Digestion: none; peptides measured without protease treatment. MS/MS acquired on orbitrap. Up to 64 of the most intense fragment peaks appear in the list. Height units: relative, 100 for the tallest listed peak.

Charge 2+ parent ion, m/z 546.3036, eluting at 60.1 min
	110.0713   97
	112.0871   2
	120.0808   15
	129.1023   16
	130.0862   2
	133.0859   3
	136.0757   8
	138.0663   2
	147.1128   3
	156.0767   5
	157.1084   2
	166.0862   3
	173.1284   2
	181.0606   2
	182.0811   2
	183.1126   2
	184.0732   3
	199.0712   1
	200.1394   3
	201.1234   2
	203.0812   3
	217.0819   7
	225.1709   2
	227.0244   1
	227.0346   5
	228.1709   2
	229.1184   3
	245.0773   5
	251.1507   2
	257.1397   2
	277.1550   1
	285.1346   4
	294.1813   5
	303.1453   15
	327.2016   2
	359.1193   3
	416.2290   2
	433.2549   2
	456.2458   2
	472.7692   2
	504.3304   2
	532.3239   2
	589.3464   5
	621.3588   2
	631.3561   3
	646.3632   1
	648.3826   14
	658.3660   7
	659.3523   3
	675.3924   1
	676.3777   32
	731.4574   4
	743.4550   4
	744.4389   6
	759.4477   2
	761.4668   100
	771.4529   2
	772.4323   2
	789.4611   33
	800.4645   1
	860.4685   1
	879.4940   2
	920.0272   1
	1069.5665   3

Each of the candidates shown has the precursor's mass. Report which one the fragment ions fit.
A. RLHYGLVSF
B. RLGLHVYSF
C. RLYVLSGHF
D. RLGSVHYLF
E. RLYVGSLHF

Answer: E
Series b and y, matched ions: 1 for A, 1 for B, 6 for C, 1 for D and 9 for E.

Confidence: 0.99
Labelled peaks:
761.47  a7
110.07  H immonium
789.46  b7
676.38  b6
303.15  y2
120.08  F immonium
648.38  a6
136.08  Y immonium
658.37  b6-18
589.35  b5
285.13  y2-18
166.09  y1
659.35  y6
173.13  internal-SL-28
251.15  internal-LH
532.32  b4
201.12  internal-SL
416.23  y3
772.43  b7-17
433.25  b3
112.09  R-17 immonium
504.33  a4
771.45  b7-18
183.11  internal-SL-18
277.16  internal-LY